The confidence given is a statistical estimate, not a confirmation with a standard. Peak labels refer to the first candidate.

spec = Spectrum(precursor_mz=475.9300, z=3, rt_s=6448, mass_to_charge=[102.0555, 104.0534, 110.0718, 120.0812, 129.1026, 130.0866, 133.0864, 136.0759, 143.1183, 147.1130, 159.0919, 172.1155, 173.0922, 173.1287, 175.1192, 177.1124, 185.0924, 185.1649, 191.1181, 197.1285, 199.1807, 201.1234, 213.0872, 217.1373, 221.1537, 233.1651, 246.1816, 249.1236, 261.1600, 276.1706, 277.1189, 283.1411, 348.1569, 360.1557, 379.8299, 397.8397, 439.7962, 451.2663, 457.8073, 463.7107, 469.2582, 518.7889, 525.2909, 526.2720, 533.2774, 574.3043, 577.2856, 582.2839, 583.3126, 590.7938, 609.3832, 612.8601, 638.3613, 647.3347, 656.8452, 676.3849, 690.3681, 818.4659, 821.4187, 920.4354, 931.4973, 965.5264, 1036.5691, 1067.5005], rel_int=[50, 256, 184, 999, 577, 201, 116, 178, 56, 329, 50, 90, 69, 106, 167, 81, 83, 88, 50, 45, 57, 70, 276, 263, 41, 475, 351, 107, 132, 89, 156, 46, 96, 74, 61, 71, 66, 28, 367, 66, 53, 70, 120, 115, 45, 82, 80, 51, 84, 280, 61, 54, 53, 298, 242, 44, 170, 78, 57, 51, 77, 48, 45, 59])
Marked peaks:
| m/z | ion |
|---|---|
| 147.1130 | y1 +K |
| 246.1816 | y2 +V |
| 577.2856 | y5 +TDD |
| 690.3681 | y6 +L |
| 818.4659 | y7 +K |
| 965.5264 | y8 +F |
| 1036.5691 | y9 +A |
| 518.7889 | y9++ |
| 583.3126 | y10++ +E |
| 656.8452 | y11++ +F |
| 261.1600 | b2 +IF |
| 590.7938 | b10++ |
| 129.1026 | y1-H2O |
| 130.0866 | y1-NH3 |
| 574.3043 | y10-H2O++ |
| 582.2839 | b10-NH3++ |
| 233.1651 | a2 |
| 249.1236 | FE-CO internal |
| 276.1706 | FK internal |
| 277.1189 | FE internal |
| 348.1569 | FEA internal |
| 102.0555 | imm(E) |
| 120.0812 | imm(F) |
Call: IFEAFKLTDDVK (prob. 0.90)
Mods: none; Formula: C67H104N14O20; Precursor error: +9.1 ppm; Intensity explained: 53%; Cleavages seen: 9 of 11; Protein's organism: Homo sapiens; Neutral mass: 1424.768 Da

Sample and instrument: Sample origin: Homo sapiens. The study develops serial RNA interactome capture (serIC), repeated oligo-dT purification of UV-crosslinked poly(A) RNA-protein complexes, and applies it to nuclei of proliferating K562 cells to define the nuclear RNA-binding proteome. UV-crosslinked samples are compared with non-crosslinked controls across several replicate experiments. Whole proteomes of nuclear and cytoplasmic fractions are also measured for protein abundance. Sample details: strain: K562; material: cytoplasmic fraction; extract: total protein; method: nanoLC-MS/MS Q Exactive Plus, data-dependent. The peptides come from proteins digested with trypsin. Fragmentation type: HCD.